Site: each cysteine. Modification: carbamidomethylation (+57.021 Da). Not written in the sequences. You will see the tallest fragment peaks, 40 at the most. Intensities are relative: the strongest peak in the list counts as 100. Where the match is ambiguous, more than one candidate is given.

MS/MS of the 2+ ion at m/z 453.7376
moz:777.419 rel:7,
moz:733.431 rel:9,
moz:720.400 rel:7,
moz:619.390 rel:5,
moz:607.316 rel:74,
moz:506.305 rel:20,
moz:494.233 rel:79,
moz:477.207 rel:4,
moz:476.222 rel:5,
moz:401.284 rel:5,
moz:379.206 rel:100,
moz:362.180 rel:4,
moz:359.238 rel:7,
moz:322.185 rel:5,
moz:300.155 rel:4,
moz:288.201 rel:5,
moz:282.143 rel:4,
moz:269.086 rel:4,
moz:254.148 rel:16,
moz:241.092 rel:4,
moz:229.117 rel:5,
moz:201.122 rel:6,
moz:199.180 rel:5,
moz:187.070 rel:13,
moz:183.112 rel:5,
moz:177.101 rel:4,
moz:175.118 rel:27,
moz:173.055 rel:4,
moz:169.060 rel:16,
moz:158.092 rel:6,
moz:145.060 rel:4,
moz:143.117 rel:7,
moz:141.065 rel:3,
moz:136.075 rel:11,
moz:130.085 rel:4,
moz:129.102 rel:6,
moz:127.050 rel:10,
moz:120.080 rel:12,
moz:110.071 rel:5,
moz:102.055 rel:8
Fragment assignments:
m/z 175.12: y1 +R
m/z 322.19: y2 +F
m/z 379.21: y3 +G
m/z 494.23: y4 +D
m/z 607.32: y5 +L
m/z 720.40: y6 +I
m/z 777.42: y7 +G
m/z 187.07: b2 +EG
m/z 300.16: b3 +I
m/z 158.09: y1-NH3
m/z 362.18: y3-NH3
m/z 476.22: y4-H2O
m/z 477.21: y4-NH3
m/z 169.06: b2-H2O
m/z 282.14: b3-H2O
m/z 102.06: a1
m/z 145.06: internal DG-CO
m/z 173.06: internal DG
m/z 201.12: internal LD-CO
m/z 229.12: internal LD
m/z 120.08: imm F
Putative IDs: {"EGILDGFR": 0.99}
Modified residues: none
Molecular formula: C40H63N11O13
Neutral mass: 905.461 Da

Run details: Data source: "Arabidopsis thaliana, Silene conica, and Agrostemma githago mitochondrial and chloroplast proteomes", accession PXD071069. The protease used was trypsin. These are HCD spectra acquired on Q Exactive HF.